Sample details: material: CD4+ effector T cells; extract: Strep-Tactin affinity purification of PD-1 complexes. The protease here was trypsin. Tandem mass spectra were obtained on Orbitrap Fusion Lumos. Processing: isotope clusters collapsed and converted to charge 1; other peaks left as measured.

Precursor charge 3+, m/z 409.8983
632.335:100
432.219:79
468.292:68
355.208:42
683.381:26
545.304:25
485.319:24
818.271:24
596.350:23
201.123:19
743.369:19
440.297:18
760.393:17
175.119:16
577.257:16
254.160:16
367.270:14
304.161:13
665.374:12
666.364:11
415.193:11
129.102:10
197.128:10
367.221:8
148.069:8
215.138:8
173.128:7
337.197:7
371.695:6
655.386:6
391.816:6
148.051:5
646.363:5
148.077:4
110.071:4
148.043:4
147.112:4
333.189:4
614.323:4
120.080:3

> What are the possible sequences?
1) RPTLQSLQER | firm

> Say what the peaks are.
173.128 internal SL-CO | 175.119 y1 | 197.128 internal TL-H2O | 201.123 internal SL | 215.138 internal TL | 254.160 b2 | 304.161 y2 | 333.189 b6-H2O++ | 337.197 b3-H2O | 355.208 b3 | 371.695 y6-H2O++ | 415.193 y3-NH3 | 432.219 y3 | 440.297 a4 | 468.292 b4 | 545.304 y4 | 596.350 b5 | 614.323 y5-H2O | 632.335 y5 | 655.386 a6 | 665.374 b6-H2O | 683.381 b6 | 743.369 y6-NH3 | 760.393 y6

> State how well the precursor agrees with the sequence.
Calculation gives m/z 409.8983, hence an error of -0.1 ppm.

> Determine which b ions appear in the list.
b2, b3, b4, b5 and b6.

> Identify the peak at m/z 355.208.
Peak at m/z 355.208, assigned b3: the first 3 residues (RPT), charge 1+.

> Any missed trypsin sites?
It has none.